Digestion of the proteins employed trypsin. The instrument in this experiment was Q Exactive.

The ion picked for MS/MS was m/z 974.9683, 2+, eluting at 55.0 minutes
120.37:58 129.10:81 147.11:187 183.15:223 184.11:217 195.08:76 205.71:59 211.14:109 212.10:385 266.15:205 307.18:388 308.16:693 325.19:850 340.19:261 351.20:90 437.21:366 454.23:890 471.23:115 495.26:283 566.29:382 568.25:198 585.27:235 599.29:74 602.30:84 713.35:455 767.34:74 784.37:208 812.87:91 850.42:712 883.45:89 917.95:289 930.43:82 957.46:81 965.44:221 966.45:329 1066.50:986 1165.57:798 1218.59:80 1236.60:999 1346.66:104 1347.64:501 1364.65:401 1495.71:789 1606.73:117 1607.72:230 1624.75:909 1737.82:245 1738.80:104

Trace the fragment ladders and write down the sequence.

A neutral mass of 1947.922 Da follows from the precursor at m/z 974.9683 with charge 2+.

y-ion series, C-terminus onward, starting at 19.018 (water plus a proton):
y1 147.11: +128.09 = K
y3 351.20: +204.09 = a gap that could be F + G
y5 495.26: +144.06 = a gap that could be G + S
y6 566.29: +71.03 = A
y7 713.35: +147.06 = F
y8 850.42: +137.07 = H
y9 965.44: +115.02 = D
y10 1066.50: +101.06 = T
y11 1165.57: +99.07 = V
y12 1236.60: +71.03 = A
y13 1364.65: +128.05 = Q
y14 1495.71: +131.06 = M
y15 1624.75: +129.04 = E
y16 1737.82: +113.07 = L/I
What remains between the final y ion and the whole peptide (MH+)? 211.11 = a gap that could be N + P

b ladder as read from the N-terminus, with a proton (1.007) as the base:
b2 212.10: +211.09 = a gap that could be N + P
b3 325.19: +113.09 = L/I
b4 454.23: +129.04 = E
b5 585.27: +131.04 = M
b7 784.37: +199.10 = a gap that could be A + Q
b8 883.45: +99.08 = V

Combined: <211.09>LEMQAVTDHFA<144.06><204.09>K. These steps give only the mass of each gap. L = Leu or Ile.

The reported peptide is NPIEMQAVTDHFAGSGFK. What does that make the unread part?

NP accounts for the 211.09 gap (calc. 211.096).
GS accounts for the 144.06 gap (calc. 144.053).
GF accounts for the 204.09 gap (calc. 204.090).
Total: 1947.915 Da calculated, 1947.922 Da from the precursor.

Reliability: 99%
Matched peaks: 129.10 y1-H2O | 147.11 y1 | 183.15 int(PI-CO) | 184.11 a2 | 195.08 b2-NH3 | 211.14 int(PI) | 212.10 b2 | 307.18 b3-H2O | 308.16 b3-NH3 | 325.19 b3 | 340.19 int(PIE) | 351.20 y3 | 437.21 b4-NH3 | 454.23 b4 | 471.23 int(PIEM) | 495.26 y5 | 566.29 y6 | 568.25 b5-NH3 | 585.27 b5 | 599.29 int(PIEMQ) | 713.35 y7 | 767.34 b7-NH3 | 784.37 b7 | 812.87 y15++ | 850.42 y8 | 883.45 b8 | 917.95 y17++ | 965.44 y9 | 966.45 prec-NH3++ | 1066.50 y10 | 1165.57 y11 | 1218.59 y12-H2O | 1236.60 y12 | 1346.66 y13-H2O | 1347.64 y13-NH3 | 1364.65 y13 | 1495.71 y14 | 1606.73 y15-H2O | 1607.72 y15-NH3 | 1624.75 y15 | 1737.82 y16